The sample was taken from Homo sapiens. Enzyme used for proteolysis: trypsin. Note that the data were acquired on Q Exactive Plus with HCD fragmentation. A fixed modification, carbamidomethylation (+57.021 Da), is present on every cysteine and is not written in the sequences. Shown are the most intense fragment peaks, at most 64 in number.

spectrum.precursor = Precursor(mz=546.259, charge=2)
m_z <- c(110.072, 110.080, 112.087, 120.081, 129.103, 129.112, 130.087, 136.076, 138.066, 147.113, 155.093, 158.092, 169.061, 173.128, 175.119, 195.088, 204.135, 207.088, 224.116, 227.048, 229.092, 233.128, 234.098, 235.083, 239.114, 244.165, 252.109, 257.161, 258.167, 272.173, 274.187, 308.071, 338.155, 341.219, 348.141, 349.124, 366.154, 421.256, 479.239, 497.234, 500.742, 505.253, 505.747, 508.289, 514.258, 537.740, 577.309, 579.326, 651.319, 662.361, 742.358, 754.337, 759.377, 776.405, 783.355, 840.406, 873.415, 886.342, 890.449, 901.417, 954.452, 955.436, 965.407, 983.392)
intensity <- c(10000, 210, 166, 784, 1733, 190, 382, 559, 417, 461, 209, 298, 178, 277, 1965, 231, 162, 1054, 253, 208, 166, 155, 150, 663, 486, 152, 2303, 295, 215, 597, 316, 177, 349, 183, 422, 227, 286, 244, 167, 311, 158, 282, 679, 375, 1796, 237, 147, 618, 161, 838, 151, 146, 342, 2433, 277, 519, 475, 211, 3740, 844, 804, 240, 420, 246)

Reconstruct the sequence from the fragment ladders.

From precursor m/z 546.259 and charge 2+, the neutral mass comes to 1090.503 Da.

Reading the y ions from the C-terminus, with water plus a proton (19.018) as the start:
y1 175.119: +156.101 = R
y2 274.187: +99.068 = V
y3 421.256: +147.069 = F
y4 508.289: +87.033 = S
y5 579.326: +71.037 = A
y7 840.406: +261.080 = possibly C(+57.02) + T, or M(+15.99) + N
y8 954.452: +114.046 = N
Delta mass, final y ion to intact peptide (MH+): 137.06 = H

b ions: N-terminus first, starting mass one proton (1.007):
b2 252.109: +251.102 = possibly H + N
b3 366.154: +114.045 = N

b 366.154 plus y 579.326 differs from the neutral mass plus two protons by 147.04 = M(+15.99)

Match = HNNM(+15.99)ASFVR, mass (calc.) = 1090.498 Da.

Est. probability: 99%
Peak annotations: 110.07 (imm(H)), 112.09 (imm(R-NH3)), 120.08 (imm(F)), 158.09 (y1-NH3), 175.12 (y1), 224.12 (a2), 229.09 (internal NN), 234.10 (b2-H2O), 235.08 (b2-NH3), 252.11 (b2), 257.16 (y2-NH3), 274.19 (y2), 338.16 (a3), 348.14 (b3-H2O), 349.12 (b3-NH3), 366.15 (b3), 421.26 (y3), 508.29 (y4), 514.26 (parent-CH4SO 2+), 537.74 (parent-NH3 2+), 579.33 (y5), 662.36 (y6-CH4SO), 776.41 (y7-CH4SO), 840.41 (y7), 890.45 (y8-CH4SO), 954.45 (y8)